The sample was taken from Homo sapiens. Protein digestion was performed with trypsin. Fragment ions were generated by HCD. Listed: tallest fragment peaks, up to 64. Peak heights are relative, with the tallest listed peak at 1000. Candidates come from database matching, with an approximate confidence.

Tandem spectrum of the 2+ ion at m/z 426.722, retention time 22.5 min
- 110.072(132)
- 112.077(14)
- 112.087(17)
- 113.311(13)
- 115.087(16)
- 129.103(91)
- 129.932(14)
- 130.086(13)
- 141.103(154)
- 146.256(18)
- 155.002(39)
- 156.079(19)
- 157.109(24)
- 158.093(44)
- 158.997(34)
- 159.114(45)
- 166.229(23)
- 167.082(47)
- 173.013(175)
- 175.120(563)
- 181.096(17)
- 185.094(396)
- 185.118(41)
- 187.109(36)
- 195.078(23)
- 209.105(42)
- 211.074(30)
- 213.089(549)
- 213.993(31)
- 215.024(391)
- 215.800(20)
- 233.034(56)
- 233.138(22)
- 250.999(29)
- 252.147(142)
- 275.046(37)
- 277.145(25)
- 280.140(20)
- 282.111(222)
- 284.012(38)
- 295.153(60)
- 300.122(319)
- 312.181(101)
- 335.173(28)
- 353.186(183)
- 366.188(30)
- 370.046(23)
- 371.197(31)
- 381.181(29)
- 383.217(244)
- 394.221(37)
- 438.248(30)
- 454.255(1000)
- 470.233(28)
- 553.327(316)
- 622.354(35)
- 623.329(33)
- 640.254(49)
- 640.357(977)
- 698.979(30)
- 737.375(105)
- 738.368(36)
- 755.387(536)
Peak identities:
175.120	y1
312.181	y2
383.217	y3
454.255	y4
553.327	y5
640.357	y6
755.387	y7
213.089	b2
300.122	b3
470.233	b5
157.109	y1-H2O
158.093	y1-NH3
295.153	y2-NH3
366.188	y3-NH3
623.329	y6-NH3
737.375	y7-H2O
195.078	b2-H2O
282.111	b3-H2O
381.181	b4-H2O
185.094	a2
159.114	SV-CO internal
187.109	SV internal
209.105	AH internal
110.072	H immonium
112.087	R-NH3 immonium
Match: PDSVAAHR
Confidence in the match: firm
Calculated mass: 851.4250 Da
Bonds covered: 7 of 7
Protein match: Zinc finger protein 692 (ZNF692, Q9BU19)
Protein's organism: Homo sapiens
Neutral mass: 851.429 Da